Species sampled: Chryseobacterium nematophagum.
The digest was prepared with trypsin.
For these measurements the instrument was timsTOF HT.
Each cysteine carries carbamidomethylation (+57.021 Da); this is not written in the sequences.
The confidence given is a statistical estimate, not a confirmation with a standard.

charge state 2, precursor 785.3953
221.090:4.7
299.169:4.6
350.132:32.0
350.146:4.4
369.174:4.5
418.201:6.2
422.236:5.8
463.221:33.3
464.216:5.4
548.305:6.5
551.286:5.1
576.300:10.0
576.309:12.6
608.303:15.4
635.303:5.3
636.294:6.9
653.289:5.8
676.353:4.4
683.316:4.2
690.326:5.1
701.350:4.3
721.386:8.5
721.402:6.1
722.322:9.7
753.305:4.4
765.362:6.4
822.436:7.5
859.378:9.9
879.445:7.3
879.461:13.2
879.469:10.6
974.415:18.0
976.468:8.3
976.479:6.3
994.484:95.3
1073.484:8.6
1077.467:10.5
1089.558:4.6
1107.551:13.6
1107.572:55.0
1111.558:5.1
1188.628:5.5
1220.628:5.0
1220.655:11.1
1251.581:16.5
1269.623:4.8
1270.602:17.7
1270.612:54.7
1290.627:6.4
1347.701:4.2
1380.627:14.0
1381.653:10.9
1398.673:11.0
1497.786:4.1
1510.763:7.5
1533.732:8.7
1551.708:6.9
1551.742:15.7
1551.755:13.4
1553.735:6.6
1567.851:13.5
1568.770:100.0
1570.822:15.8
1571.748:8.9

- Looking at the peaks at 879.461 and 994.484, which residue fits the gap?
  The gap is 115.023, which matches asparagine (N) with deamidation, residue mass 115.027.

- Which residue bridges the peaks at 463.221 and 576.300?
  Observed 113.079, residue mass 113.084, matched to leucine or isoleucine (L/I).

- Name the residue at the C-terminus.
  The residue is lysine (K).

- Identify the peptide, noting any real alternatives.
    GYELIN(deam)GTLGEAFGK, 99%

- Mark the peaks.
  994.484	y10+
1107.572	y11+
463.221	b4+
350.132	b3+
608.303	y6+
879.461	y9+
1220.655	y12+
576.300	b5+
721.386	y7+
822.436	y8+
548.305	a5+
976.479	y10-H2O+
422.236	y4+
551.286	y5+
221.090	b2+
1089.558	y11-H2O+

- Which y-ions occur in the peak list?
  y4, y5, y6, y7, y8, y9, y10, y11 and y12.

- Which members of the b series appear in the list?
  b2, b3, b4 and b5.

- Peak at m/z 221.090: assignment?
  What appears at m/z 221.090 is b2+, namely the first 2 residues (GY), charge 1+.

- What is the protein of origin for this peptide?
  M13 family peptidase (D1632_14295, A0A3M7L7M8), residues 352 to 366; it is shared, with other genes numbering 1.